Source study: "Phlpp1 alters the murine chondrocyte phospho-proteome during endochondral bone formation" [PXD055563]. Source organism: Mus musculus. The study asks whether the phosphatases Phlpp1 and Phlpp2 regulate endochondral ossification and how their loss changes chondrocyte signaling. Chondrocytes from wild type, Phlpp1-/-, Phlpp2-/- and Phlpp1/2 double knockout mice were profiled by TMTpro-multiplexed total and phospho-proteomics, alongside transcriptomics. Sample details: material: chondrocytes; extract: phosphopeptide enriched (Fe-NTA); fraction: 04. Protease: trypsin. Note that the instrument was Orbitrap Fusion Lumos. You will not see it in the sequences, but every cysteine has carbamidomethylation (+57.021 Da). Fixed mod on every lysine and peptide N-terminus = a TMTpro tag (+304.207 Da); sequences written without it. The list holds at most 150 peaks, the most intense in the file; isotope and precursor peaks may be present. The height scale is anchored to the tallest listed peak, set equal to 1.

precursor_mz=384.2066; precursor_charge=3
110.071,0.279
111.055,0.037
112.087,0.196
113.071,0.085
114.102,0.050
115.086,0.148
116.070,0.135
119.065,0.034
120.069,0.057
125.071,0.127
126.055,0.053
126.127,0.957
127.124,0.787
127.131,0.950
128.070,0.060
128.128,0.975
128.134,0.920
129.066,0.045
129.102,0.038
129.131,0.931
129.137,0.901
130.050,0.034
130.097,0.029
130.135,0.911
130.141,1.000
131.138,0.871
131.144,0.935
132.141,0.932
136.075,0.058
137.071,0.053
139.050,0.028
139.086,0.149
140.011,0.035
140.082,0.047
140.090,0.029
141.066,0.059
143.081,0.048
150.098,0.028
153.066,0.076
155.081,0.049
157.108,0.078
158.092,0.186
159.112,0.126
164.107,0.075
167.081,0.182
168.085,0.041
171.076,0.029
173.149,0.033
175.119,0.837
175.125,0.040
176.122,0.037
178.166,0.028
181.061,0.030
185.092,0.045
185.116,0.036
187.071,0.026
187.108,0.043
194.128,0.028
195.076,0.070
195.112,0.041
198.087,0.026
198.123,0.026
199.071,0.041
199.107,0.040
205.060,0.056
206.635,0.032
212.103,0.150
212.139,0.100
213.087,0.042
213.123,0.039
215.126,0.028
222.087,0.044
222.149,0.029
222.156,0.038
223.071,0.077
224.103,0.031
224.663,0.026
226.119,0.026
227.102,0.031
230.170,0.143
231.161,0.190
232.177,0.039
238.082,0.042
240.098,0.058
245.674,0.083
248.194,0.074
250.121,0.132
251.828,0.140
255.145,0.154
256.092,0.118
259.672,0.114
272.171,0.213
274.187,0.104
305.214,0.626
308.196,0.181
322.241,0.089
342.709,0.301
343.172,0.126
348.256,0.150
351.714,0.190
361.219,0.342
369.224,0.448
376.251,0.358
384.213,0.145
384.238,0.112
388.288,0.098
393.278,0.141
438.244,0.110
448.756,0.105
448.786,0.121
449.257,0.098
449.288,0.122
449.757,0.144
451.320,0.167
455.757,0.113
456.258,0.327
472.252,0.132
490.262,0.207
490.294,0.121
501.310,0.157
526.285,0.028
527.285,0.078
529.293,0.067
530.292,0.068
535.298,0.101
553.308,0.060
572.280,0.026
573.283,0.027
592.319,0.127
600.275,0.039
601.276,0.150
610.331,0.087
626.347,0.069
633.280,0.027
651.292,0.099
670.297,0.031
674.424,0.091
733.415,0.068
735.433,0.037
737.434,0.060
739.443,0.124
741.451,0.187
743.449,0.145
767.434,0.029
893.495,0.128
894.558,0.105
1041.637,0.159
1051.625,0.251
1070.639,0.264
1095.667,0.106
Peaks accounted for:
| m/z | ion |
|---|---|
| 130.141 | tag reporter |
| 128.128 | tag reporter |
| 126.127 | tag reporter |
| 127.131 | tag reporter |
| 131.144 | tag reporter |
| 132.141 | tag reporter |
| 129.131 | tag reporter |
| 128.134 | tag reporter |
| 130.135 | tag reporter |
| 129.137 | tag reporter |
| 131.138 | tag reporter |
| 175.119 | y1 |
| 127.124 | tag reporter |
| 305.214 | whole tag |
| 369.224 | y3 |
| 342.709 | b4-H3PO4²⁺ |
| 272.171 | y2 |
| 112.087 | immonium R-NH3 |
| 231.161 | b1²⁺ |
| 158.092 | y1-NH3 |
| 308.196 | b3²⁺ |
| 501.310 | b2-NH3 |
| 255.145 | y2-NH3 |
| 592.319 | y6-H3PO4 |
| 259.672 | b2²⁺ |
| 438.244 | y4-H3PO4 |
| 535.298 | y5-H3PO4 |
| 157.108 | y1-H2O |
| 176.122 | y1 iso1 |
| 185.116 | y3²⁺ |
| 633.280 | y5 |
Interpretation: RGPS(ph)PPR
Probability: 99%
Chemical formula: C40[13C]7H81N14[15N]2O15P; Monoisotopic mass: 1149.5980 Da; Precursor mass error: -0.1 ppm; Share of listed intensity explained: 59%; Residues the ladder does not order: none